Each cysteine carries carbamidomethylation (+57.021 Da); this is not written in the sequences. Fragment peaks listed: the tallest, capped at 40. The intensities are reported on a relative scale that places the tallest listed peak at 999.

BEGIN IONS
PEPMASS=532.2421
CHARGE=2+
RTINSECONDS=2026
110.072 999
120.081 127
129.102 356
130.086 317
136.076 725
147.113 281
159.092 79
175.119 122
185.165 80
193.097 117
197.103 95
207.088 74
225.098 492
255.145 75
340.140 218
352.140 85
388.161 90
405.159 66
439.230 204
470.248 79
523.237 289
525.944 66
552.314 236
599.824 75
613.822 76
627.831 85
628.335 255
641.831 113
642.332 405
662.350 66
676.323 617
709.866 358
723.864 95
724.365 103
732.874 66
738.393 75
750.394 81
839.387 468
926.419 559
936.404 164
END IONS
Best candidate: HSYPFCPR (0.99)
Elemental formula: C48H66N14O12S
Monoisotopic mass: 1062.4705 Da
Cleavages seen: 4 of 7
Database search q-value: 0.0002
Order not fixed by the main ion series: P4-P7
Ions assigned: 175.119 [y1] | 676.323 [y5] | 839.387 [y6] | 926.419 [y7] | 225.098 [b2] | 388.161 [b3] | 255.145 [y2-NH3] | 207.088 [b2-H2O] | 197.103 [a2] | 523.237 [prec-H2O++] | 405.159 [PFC internal] | 110.072 [imm H] | 120.081 [imm F] | 136.076 [imm Y]

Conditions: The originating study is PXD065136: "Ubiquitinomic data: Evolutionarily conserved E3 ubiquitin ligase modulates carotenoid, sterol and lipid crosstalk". Sample origin: Phaffia rhodozyma. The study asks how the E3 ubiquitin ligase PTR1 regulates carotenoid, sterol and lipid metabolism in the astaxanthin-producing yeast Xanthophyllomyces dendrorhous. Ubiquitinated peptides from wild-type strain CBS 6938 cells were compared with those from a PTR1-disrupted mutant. The sample: strain: CBS 6938; genotype: wild type; material: cells; time: 12 h culture; extract: K-ε-GG ubiquitin remnant peptide enrichment. The protease here was trypsin. MS/MS on Q Exactive HF-X, fragmentation by HCD.